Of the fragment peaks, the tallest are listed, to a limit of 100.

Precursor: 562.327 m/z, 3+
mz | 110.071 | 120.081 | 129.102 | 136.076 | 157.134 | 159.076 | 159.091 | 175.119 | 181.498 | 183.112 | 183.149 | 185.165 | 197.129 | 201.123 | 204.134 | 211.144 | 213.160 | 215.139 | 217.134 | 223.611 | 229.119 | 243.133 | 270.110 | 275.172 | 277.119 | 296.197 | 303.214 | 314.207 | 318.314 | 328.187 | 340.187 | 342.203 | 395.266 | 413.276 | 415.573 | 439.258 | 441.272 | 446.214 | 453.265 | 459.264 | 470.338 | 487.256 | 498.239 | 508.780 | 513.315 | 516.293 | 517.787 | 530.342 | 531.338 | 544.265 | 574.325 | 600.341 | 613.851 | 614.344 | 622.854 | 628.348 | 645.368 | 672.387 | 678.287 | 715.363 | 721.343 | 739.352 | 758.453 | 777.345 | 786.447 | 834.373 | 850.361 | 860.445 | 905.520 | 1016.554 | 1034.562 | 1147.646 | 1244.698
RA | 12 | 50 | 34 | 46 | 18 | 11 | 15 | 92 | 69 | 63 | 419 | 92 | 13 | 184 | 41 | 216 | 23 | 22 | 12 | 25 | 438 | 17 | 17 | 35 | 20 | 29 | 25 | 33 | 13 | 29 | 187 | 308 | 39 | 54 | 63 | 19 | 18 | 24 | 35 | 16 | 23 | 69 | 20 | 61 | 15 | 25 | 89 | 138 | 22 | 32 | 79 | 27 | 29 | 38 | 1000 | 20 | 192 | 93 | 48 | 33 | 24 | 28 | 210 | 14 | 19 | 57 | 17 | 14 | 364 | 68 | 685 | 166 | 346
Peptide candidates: {"IDLVPIEFLDNLKR": "confident"}
Calculated mass: 1683.9560 Da; Explained intensity: 87%; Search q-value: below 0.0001; From protein: FACT complex subunit (FACT140, A0A125YHC4); Location: 1030-1043; Taxon: Toxoplasma gondii; Order not shown by the fragments: N11-L12
What each peak is: imm(F) (120.081); y_1 (175.119); internal PI-CO (183.149); internal LV-CO (185.165); internal VP (197.129); a_2 (201.123); internal PI (211.144); internal LV (213.160); internal IE-CO (215.139); b_2 (229.119); internal IE (243.133); internal EF (277.119); y_2 (303.214); a_3 (314.207); internal DLV (328.187); internal PIE (340.187); b_3 (342.203); a_4 (413.276); internal VPIE (439.258); b_4 (441.272); y_7++ (453.265); internal PIEF (487.256); y_8-H2O++ (508.780); y_4-NH3 (513.315); y_8++ (517.787); y_4 (530.342); y_9++ (574.325); internal PIEFL (600.341); y_10-H2O++ (613.851); y_10-NH3++ (614.344); y_10++ (622.854); y_5-NH3 (628.348); y_5 (645.368); y_11++ (672.387); internal PIEFLD (715.363); y_6 (758.453); y_13++ (786.447); y_7 (905.520); y_8-H2O (1016.554); y_8 (1034.562); y_9 (1147.646); y_10 (1244.698)

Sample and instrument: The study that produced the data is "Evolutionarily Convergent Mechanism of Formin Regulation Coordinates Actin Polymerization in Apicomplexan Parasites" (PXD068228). Species sampled: Toxoplasma gondii ME49. The study asks how formin 1 (FRM1) in Toxoplasma gondii is positioned at the parasite apex and regulated during the switch from intracellular replication to motility. Proteins bound to beads, likely co-purifying with FRM1, were identified by mass spectrometry; this revealed a complex with a protein methyltransferase. Recorded for this sample: strain: ME49; extract: in-gel tryptic digest. enzyme=trypsin. Note that the instrument was Orbitrap Eclipse.